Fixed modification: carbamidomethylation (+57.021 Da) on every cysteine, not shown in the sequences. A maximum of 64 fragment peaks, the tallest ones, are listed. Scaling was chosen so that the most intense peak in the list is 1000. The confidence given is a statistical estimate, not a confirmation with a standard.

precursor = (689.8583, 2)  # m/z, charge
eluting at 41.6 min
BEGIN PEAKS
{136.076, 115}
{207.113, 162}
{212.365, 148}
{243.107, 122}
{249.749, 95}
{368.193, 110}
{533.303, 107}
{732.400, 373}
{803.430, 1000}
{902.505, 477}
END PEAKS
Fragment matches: 533.30 = y5, 732.40 = y8 +GAA, 803.43 = y9 +A, 902.51 = y10 +V, 207.11 = a2, 243.11 = int(AGN), 136.08 = immonium Y
Proposed sequence: YAGNAVAGAAGTTVR (90%)
Modified residues: none; Precursor mass error: +1.4 ppm; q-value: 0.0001; Precursor neutral mass: 1377.702 Da; Residues the ladder does not order: Y1-A5, G8-A10, G11-R15

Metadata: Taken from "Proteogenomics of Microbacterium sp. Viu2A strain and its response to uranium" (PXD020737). Sample source (organism): Microbacterium sp. Digestion: trypsin. Data acquired on Q Exactive HF.